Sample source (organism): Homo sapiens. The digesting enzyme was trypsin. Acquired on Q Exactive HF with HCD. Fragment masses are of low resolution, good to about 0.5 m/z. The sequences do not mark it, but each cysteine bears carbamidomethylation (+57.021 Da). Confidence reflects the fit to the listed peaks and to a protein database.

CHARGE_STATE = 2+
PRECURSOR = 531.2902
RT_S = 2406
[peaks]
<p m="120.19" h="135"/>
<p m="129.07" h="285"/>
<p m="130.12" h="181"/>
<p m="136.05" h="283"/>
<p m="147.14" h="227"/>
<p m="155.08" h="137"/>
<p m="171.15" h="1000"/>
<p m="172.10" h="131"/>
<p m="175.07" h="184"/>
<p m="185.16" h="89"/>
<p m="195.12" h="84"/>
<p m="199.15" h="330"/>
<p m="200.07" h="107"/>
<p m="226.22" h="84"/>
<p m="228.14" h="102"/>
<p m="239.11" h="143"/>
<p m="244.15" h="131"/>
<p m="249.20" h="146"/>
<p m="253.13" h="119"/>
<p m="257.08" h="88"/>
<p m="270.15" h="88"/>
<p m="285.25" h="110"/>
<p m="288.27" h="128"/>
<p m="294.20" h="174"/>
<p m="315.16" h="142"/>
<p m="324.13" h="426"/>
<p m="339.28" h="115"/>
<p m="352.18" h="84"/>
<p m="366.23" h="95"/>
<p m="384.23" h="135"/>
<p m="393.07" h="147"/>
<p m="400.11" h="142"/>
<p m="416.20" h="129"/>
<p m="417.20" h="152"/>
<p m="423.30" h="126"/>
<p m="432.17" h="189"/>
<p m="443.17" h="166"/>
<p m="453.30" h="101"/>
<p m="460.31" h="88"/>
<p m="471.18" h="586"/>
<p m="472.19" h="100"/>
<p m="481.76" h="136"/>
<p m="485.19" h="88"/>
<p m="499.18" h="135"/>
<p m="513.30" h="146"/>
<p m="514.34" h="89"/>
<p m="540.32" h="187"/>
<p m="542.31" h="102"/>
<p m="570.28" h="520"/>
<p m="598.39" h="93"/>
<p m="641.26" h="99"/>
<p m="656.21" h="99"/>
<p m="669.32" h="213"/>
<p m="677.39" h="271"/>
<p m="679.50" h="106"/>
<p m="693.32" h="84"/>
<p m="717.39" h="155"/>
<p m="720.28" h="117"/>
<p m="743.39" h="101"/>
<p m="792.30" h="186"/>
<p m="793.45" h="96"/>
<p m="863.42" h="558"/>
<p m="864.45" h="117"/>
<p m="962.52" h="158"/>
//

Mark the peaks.
147.14 [y1 +K]; 294.20 [y2 +F]; 540.32 [y4 +FV]; 677.39 [y5 +H]; 339.28 [y5^2+]; 792.30 [y6 +D]; 863.42 [y7 +A]; 962.52 [y8 +V]; 481.76 [y8^2+]; 199.15 [b2 +VV]; 270.15 [b3 +A]; 669.32 [b6 +DHF]; 129.07 [y1-H2O]; 171.15 [a2]; 120.19 [immonium F]; 793.45 [y6 13C]; 864.45 [y7 13C]

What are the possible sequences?
VVADHFVFK
Probability correct: 0.99